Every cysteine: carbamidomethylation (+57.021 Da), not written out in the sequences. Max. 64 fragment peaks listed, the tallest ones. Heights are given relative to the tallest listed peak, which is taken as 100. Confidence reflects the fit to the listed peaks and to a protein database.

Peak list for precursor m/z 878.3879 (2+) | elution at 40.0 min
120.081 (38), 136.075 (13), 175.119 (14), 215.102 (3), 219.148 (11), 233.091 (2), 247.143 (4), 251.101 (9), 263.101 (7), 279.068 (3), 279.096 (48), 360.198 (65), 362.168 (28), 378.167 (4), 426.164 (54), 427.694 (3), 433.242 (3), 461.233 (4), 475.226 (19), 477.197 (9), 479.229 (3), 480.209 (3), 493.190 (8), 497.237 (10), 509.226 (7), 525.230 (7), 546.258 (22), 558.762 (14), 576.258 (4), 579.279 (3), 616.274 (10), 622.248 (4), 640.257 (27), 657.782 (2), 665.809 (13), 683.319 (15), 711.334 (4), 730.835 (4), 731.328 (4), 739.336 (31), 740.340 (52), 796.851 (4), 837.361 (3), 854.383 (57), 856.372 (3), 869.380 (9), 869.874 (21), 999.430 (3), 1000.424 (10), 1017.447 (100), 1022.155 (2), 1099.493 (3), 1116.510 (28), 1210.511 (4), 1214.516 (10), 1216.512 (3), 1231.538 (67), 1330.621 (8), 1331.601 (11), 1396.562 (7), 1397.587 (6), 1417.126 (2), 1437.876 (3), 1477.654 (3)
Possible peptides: {"YDFVDVYNGHAN[+0.9840]GQR": "99%"}
Mods: deamidation on N12
Matched intensity: 92%
Backbone bonds with an ion: 13 of 14
From protein: Procollagen C-endopeptidase enhancer 2 (PCOLCE2, Q9UKZ9)
Residues: 88-102
Protein's organism: Homo sapiens
What each peak is:
120.081 38 immonium F
136.075 13 immonium Y
175.119 14 y1
215.102 3 internal VD
219.148 11 internal FV-CO
233.091 2 unknown
247.143 4 internal FV
251.101 9 a2
263.101 7 internal DF
279.068 3 unknown
279.096 48 b2
360.198 65 y3
362.168 28 internal DFV
378.167 4 internal DVY
426.164 54 b3
427.694 3 y8++
433.242 3 unknown
461.233 4 unknown
475.226 19 y4
477.197 9 internal DFVD
479.229 3 unknown
480.209 3 unknown
493.190 8 unknown
497.237 10 a4
509.226 7 y9++
525.230 7 b4
546.258 22 y5
558.762 14 y10++
576.258 4 unknown
579.279 3 unknown
616.274 10 y11++
622.248 4 b5-H2O
640.257 27 b5
657.782 2 unknown
665.809 13 y12++
683.319 15 y6
711.334 4 a6
730.835 4 y13-NH3++
731.328 4 unknown
739.336 31 b6
740.340 52 y7
796.851 4 y14++
837.361 3 y8-NH3
854.383 57 y8
856.372 3 unknown
869.380 9 parent-H2O++
869.874 21 parent-NH3++
999.430 3 unknown
1000.424 10 y9-NH3
1017.447 100 y9
1022.155 2 unknown
1099.493 3 y10-NH3
1116.510 28 y10
1210.511 4 b10
1214.516 10 y11-NH3
1216.512 3 unknown
1231.538 67 y11
1330.621 8 y12
1331.601 11 unknown
1396.562 7 b12
1397.587 6 unknown
1417.126 2 unknown
1437.876 3 unknown
1477.654 3 unknown

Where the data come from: The biological material was derived from Homo sapiens. The proteins were cleaved with trypsin. Which fragmentation method? HCD.